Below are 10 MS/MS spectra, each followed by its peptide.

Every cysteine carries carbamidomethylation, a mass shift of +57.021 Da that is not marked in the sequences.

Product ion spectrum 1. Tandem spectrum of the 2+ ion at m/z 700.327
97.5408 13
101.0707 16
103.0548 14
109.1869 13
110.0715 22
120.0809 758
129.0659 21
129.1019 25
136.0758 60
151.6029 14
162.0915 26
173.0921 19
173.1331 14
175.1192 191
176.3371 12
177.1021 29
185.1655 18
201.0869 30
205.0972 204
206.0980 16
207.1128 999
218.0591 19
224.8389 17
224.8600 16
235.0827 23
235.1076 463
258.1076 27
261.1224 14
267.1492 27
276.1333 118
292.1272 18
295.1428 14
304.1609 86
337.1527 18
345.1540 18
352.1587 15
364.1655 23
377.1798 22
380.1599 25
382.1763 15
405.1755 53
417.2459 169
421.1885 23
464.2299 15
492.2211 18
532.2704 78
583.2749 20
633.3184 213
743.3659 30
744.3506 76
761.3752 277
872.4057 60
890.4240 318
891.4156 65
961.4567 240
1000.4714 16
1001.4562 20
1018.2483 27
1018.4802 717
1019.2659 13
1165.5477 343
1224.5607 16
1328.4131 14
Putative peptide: SFFGAEQTDIER (confidence 99%)
Elemental formula: C61H90N16O22; Calculated monoisotopic mass: 1398.6416 Da; Matched intensity: 91%; Bonds covered: 10 of 11
Matched peaks: 175.12: y1; 304.16: y2; 417.25: y3; 532.27: y4; 633.32: y5; 761.38: y6; 890.42: y7; 961.46: y8; 1018.48: y9; 1165.55: y10; 583.27: y10^2; 235.11: b2; 382.18: b3; 743.37: y6-H2O; 744.35: y6-NH3; 872.41: y7-H2O; 1000.47: y9-H2O; 1001.46: y9-NH3; 364.17: b3-H2O; 421.19: b4-H2O; 492.22: b5-H2O; 207.11: a2; 129.07: int GA; 173.09: int AE-CO; 177.10: int FG-CO; 201.09: int AE; 205.10: int FG; 258.11: int EQ; 267.15: int FF-CO; 276.13: int FGA; 295.14: int FF; 405.18: int FGAE; 101.07: imm Q; 120.08: imm F; 206.10: int FG M+1

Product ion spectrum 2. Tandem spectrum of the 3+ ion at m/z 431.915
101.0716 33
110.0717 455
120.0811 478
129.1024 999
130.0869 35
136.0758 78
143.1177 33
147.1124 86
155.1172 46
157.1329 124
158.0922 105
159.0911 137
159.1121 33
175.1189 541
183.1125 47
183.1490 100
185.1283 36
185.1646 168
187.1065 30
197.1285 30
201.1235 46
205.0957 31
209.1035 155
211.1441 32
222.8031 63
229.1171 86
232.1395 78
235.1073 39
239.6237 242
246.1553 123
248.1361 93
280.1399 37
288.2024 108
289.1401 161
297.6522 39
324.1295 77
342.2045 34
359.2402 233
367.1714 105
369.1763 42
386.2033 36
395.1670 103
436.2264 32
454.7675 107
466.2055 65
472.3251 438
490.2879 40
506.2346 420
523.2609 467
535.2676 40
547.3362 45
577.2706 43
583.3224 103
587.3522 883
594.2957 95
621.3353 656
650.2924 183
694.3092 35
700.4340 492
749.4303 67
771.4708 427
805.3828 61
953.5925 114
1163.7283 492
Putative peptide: KADAHAIDLIAR (confidence 99%)
Elemental formula: C56H96N18O17; Calculated monoisotopic mass: 1292.7201 Da; Matched intensity: 56%; Bonds covered: 10 of 11
Matched peaks: 175.12: y1; 246.16: y2; 359.24: y3; 472.33: y4; 587.35: y5; 700.43: y6; 771.47: y7; 454.77: y8^2; 490.29: y9^2; 583.32: y11^2; 386.20: b4; 523.26: b5; 594.30: b6; 297.65: b6^2; 158.09: y1-NH3; 342.20: y6-NH3^2; 183.11: b2-NH3; 369.18: b4-NH3; 506.23: b5-NH3; 577.27: b6-NH3; 289.14: b6-NH3^2; 805.38: b8-NH3; 157.13: int AI-CO; 185.13: int AI; 201.12: int ID-CO; 209.10: int AH; 229.12: int ID; 280.14: int AHA; 324.13: int DAH; 395.17: int ADAH; 110.07: imm H

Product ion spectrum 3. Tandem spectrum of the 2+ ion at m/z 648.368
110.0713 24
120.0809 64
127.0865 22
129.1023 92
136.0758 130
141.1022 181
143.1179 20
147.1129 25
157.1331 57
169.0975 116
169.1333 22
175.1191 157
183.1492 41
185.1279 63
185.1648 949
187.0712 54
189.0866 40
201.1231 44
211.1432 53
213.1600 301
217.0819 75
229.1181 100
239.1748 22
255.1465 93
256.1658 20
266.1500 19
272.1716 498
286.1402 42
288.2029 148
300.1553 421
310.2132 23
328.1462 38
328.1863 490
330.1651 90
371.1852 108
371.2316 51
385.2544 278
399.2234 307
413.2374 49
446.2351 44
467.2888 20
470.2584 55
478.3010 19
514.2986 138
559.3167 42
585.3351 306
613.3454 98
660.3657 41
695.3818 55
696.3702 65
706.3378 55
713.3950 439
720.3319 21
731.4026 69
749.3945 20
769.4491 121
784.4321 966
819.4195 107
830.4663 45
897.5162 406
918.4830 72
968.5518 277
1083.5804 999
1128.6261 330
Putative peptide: VIDALAQAEIPR (confidence 99%)
Elemental formula: C57H98N16O18; Calculated monoisotopic mass: 1294.7245 Da; Matched intensity: 76%; Bonds covered: 10 of 11
Matched peaks: 175.12: y1; 272.17: y2; 385.25: y3; 514.30: y4; 585.34: y5; 713.40: y6; 784.43: y7; 897.52: y8; 968.55: y9; 1083.58: y10; 213.16: b2; 328.19: b3; 399.22: b4; 255.15: y2-NH3; 695.38: y6-H2O; 696.37: y6-NH3; 185.16: a2; 371.23: a4; 157.13: int AL-CO; 183.15: int IP-CO; 185.13: int AL; 187.07: int DA; 201.12: int ID-CO; 211.14: int IP; 229.12: int ID; 256.17: int ALA; 300.16: int IDA; 413.24: int IDAL

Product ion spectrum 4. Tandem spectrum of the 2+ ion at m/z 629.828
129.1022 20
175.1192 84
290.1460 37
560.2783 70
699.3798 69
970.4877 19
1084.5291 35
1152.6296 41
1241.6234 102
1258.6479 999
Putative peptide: RKVEADGVNDR (confidence 90%)
Elemental formula: C50H87N19O19; Calculated monoisotopic mass: 1257.6426 Da; Matched intensity: 88%; Bonds covered: 3 of 10
Matched peaks: 175.12: y1; 290.15: y2; 560.28: y5; 699.38: b6; 1084.53: b10; 1258.65: precursor

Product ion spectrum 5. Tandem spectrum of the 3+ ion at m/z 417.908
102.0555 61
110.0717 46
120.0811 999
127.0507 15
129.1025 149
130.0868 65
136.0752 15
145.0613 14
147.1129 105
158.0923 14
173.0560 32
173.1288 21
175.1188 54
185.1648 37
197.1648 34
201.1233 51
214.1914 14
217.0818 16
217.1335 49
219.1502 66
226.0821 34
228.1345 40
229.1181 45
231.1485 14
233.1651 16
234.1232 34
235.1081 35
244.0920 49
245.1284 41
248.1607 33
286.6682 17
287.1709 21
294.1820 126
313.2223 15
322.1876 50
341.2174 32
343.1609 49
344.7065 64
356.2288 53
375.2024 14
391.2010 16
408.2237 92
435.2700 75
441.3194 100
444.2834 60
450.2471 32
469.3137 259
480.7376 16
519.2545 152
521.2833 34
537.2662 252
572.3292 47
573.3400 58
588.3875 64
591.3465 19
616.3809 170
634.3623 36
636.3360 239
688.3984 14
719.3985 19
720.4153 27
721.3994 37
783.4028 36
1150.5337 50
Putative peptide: KLGGLFVENFK (confidence 99%)
Elemental formula: C60H94N14O15; Calculated monoisotopic mass: 1250.7023 Da; Matched intensity: 72%; Bonds covered: 7 of 10
Matched peaks: 147.11: y1; 294.18: y2; 408.22: y3; 537.27: y4; 636.34: y5; 783.40: y6; 356.23: b4; 469.31: b5; 616.38: b6; 129.10: y1-H2O; 130.09: y1-NH3; 391.20: y3-NH3; 519.25: y4-H2O; 214.19: a2; 441.32: a5; 588.39: a6; 201.12: int VE-CO; 226.08: int EN-H2O; 228.13: int LGG; 229.12: int VE; 244.09: int EN; 341.22: int LGGL; 343.16: int VEN; 375.20: int GGLF; 102.06: imm E; 120.08: imm F

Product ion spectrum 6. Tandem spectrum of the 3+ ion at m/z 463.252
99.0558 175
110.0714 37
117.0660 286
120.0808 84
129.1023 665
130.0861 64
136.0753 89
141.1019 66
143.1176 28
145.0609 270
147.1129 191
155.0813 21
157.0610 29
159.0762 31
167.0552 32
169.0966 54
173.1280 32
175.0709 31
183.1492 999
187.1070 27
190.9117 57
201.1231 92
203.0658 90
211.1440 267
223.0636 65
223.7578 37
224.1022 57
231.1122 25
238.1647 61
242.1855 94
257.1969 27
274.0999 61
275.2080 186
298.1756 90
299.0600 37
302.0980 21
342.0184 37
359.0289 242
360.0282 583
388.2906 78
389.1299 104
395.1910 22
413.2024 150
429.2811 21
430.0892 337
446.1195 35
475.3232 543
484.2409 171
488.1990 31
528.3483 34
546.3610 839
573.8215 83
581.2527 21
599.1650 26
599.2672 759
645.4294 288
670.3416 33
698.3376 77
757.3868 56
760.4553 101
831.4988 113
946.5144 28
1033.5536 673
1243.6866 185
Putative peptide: GSPISDADVASLKK (confidence 99%)
Elemental formula: C59H102N16O22; Calculated monoisotopic mass: 1386.7355 Da; Matched intensity: 76%; Bonds covered: 12 of 13
Matched peaks: 147.11: y1; 275.21: y2; 388.29: y3; 475.32: y4; 238.16: y4^2; 546.36: y5; 645.43: y6; 760.46: y7; 831.50: y8; 946.51: y9; 1033.55: y10; 573.82: y11^2; 1243.69: y12; 145.06: b2; 129.10: y1-H2O; 130.09: y1-NH3; 257.20: y2-H2O; 528.35: y5-H2O; 224.10: b3-H2O; 117.07: a2; 159.08: int AS; 173.13: int IS-CO; 175.07: int SD-CO; 183.15: int PI-CO; 201.12: int IS; 203.07: int SD; 211.14: int PI; 242.19: int LK; 298.18: int SPI; 302.10: int DAD; 389.13: int SDAD; 413.20: int PISD; 484.24: int PISDA; 599.27: int PISDAD

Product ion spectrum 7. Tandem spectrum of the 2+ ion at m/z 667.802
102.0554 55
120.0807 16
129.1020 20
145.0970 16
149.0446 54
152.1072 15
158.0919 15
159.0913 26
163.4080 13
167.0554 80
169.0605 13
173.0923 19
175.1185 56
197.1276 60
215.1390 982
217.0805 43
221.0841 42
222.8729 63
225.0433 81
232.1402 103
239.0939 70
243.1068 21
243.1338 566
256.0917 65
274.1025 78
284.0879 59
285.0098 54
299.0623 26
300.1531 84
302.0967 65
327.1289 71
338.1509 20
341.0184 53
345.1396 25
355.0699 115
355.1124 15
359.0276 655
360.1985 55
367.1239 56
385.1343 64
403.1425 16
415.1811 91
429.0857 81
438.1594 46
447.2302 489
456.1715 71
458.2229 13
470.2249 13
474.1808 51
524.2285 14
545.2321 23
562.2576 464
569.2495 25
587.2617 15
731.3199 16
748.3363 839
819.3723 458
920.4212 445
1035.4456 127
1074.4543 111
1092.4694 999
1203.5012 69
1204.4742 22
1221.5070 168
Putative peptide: LEGDTAWDSQGR (confidence 99%)
Elemental formula: C55H83N17O22; Calculated monoisotopic mass: 1333.5899 Da; Matched intensity: 77%; Bonds covered: 11 of 11
Matched peaks: 175.12: y1; 232.14: y2; 360.20: y3; 447.23: y4; 562.26: y5; 748.34: y6; 819.37: y7; 920.42: y8; 1035.45: y9; 1092.47: y10; 1221.51: y11; 243.13: b2; 300.15: b3; 415.18: b4; 587.26: b6; 158.09: y1-NH3; 545.23: y5-NH3; 1074.45: y10-H2O; 1203.50: y11-H2O; 1204.47: y11-NH3; 569.25: b6-H2O; 215.14: a2; 145.10: int TA-CO; 173.09: int TA; 217.08: int DT; 256.09: int GDT-H2O; 274.10: int GDT; 284.09: int EGD-H2O; 302.10: int EGD; 345.14: int GDTA; 403.14: int EGDT; 102.06: imm E; 159.09: imm W

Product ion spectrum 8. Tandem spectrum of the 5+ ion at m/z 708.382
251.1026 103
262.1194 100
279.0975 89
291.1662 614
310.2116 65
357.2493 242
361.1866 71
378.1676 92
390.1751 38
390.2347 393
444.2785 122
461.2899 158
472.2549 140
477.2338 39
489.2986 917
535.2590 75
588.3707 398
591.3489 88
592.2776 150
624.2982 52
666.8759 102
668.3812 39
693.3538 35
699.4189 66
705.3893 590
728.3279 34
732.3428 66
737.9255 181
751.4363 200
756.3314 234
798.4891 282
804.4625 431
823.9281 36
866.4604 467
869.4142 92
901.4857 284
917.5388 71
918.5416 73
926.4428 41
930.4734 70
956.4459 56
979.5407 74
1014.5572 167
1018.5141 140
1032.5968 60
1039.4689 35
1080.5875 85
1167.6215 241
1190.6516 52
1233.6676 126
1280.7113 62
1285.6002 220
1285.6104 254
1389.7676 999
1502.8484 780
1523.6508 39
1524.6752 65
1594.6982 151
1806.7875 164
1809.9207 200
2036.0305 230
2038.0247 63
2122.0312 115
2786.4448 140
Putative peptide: KFNVPIVPHSGGVGLPEYTQHLSTIDYVVVSGK (confidence 99%)
Elemental formula: C163H253N41O47; Calculated monoisotopic mass: 3536.8668 Da; Matched intensity: 63%; Bonds covered: 19 of 32
Matched peaks: 291.17: y3; 390.23: y4; 489.30: y5; 588.37: y6; 751.44: y7; 866.46: y8; 979.54: y9; 1080.59: y10; 1167.62: y11; 1280.71: y12; 823.93: y15^2; 1809.92: y16; 2036.03: y18; 1018.51: y18^2; 699.42: b6; 798.49: b7; 1032.60: b9; 1233.67: b12; 666.88: b13^2; 1389.77: b14; 1502.85: b15; 472.25: b4-NH3; 251.10: int DY-CO; 262.12: int FN; 279.10: int DY; 310.21: int VPI; 361.19: int FNV; 378.17: int DYV; 477.23: int DYVV; 535.26: int PHSGGV; 756.33: int PEYTQH

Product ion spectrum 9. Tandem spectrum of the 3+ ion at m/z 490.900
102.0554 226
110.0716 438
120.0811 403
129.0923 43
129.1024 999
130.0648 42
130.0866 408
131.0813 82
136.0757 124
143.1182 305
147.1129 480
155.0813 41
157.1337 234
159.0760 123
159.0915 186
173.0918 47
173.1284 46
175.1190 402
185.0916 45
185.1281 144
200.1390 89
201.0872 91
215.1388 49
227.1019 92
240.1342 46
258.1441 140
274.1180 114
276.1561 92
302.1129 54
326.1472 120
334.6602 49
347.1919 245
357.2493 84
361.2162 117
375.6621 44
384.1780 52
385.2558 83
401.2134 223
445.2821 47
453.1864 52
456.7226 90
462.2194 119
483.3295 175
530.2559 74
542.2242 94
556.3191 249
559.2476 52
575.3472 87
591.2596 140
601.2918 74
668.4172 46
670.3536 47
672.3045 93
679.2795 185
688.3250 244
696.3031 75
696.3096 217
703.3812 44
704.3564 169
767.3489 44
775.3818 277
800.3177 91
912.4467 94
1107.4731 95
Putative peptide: KDWEHALEDAEK (confidence 99%)
Elemental formula: C64H95N17O23; Calculated monoisotopic mass: 1469.6787 Da; Matched intensity: 53%; Bonds covered: 8 of 11
Matched peaks: 147.11: y1; 276.16: y2; 347.19: y3; 462.22: y4; 591.26: y5; 704.36: y6; 775.38: y7; 912.45: y8; 456.72: y8^2; 559.25: b4; 696.31: b5; 767.35: b6; 384.18: b6^2; 129.10: y1-H2O; 130.09: y1-NH3; 258.14: y2-H2O; 227.10: b2-NH3; 542.22: b4-NH3; 679.28: b5-NH3; 375.66: b6-NH3^2; 1107.47: b9-NH3; 453.19: int WEH; 102.06: imm E; 110.07: imm H; 159.09: imm W

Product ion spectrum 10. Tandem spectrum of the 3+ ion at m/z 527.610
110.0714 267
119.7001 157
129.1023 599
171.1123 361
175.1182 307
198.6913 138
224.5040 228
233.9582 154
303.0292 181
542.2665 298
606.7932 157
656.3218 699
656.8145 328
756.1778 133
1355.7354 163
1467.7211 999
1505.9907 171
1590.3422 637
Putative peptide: IGVVEHDEEKGGRR (confidence 90%)
Elemental formula: C65H109N23O23; Calculated monoisotopic mass: 1579.8067 Da; Matched intensity: 52%; Bonds covered: 6 of 13
Matched peaks: 175.12: y1; 542.27: y9^2; 606.79: y10^2; 656.32: y11^2; 1467.72: y13; 171.11: b2; 110.07: imm H

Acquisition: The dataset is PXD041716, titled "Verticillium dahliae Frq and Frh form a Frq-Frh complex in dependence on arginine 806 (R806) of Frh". Organism of origin: Verticillium dahliae JR2. Proteins were subjected to digestion with trypsin. Spectra from Q Exactive HF. Processing: isotope clusters collapsed and converted to charge 1; other peaks left as measured.